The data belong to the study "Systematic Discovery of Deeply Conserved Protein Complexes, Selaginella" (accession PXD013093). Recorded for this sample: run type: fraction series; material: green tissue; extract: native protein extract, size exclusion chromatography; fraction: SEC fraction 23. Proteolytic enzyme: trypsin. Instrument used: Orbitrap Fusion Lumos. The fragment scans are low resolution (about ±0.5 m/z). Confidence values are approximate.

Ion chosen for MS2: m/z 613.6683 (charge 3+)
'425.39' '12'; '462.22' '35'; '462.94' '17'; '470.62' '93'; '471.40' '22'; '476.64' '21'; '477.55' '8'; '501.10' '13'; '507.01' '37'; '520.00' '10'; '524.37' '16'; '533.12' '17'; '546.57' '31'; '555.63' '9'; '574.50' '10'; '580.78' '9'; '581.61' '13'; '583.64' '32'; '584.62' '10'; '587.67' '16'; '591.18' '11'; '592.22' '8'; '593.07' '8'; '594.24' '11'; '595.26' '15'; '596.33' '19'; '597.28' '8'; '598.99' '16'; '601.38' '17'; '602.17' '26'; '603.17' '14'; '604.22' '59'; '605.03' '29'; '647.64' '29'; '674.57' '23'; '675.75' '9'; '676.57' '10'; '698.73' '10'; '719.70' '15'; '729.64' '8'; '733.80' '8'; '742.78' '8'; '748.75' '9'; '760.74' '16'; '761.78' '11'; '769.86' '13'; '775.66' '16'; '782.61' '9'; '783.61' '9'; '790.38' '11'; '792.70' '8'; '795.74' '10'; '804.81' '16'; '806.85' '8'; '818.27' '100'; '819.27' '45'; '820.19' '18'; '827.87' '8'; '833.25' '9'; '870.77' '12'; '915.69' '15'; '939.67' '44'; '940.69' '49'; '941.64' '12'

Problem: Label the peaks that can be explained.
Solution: 546.57 [y6], 470.62 [y16^3], 733.80 [y17^2 +G], 533.12 [b11^2], 583.64 [b12^2 +T], 647.64 [b14^2 +GA], 719.70 [b16^2 +GS], 833.25 [b19^2 +GIG]

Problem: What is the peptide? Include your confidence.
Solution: M(+15.99)IIGAGHAALITGAGSGIGR
Confidence in the match: secure
Not ruled out: none

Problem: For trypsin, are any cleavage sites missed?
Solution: None.

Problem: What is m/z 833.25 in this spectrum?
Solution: The peak at m/z 833.25 is assigned to b19^2, which represents the first 19 residues (MIIGAGHAALITGAGSGIG), charge 2+.

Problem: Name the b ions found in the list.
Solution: b11, b12, b14, b16 and b19.

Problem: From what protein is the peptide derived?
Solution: Enoyl reductase (ER) domain-containing protein (SELMODRAFT_168073, D8R5J7), residues 1 to 20.